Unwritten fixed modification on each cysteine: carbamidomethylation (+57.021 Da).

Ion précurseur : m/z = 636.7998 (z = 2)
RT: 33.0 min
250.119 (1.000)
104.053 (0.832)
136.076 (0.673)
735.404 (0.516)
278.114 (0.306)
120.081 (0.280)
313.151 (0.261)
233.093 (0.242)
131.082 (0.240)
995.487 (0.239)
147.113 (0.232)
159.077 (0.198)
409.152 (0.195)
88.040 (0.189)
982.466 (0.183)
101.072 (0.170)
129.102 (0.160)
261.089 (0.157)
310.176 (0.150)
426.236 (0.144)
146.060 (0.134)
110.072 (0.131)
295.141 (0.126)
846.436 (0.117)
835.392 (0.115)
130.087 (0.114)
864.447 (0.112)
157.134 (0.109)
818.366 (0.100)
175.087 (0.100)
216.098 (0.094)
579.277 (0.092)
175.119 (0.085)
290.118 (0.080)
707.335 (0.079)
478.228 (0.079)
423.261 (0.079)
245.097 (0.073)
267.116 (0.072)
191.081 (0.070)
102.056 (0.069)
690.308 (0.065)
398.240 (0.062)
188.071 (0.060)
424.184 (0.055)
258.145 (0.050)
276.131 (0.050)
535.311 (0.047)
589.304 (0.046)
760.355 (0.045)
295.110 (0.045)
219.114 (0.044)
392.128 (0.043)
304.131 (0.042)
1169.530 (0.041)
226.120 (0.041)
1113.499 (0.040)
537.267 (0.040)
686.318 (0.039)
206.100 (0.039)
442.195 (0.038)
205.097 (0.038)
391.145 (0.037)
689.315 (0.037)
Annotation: y1 = 147.113 | y2 = 310.176 | y3 = 423.261 | y6 = 735.404 | y7 = 864.447 | y8 = 995.487 | b2 = 278.114 | b3 = 409.152 | y1-18 = 129.102 | y1-17 = 130.087 | y7-18 = 846.436 | b2-17 = 261.089 | b3-18 = 391.145 | b3-17 = 392.128 | a2 = 250.119 | int. SQ = 216.098 | int. YM-28 = 267.116 | int. YM = 295.110 | int. PSQ-18 = 295.141 | int. PSQ = 313.151 | int. PSQI = 426.236 | int. EPSQ = 442.195 | imm. Q = 101.072 | imm. E = 102.056 | imm. M = 104.053 | imm. Y = 136.076
Sequence: NYMEPSQIYK
Confidence: 99%
Modified residues: none; Chemical formula: C57H85N13O18S; Mass error: -0.5 ppm; Bond coverage: 6 of 9

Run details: Proteolytic enzyme: trypsin. The peptide ions were fragmented by HCD.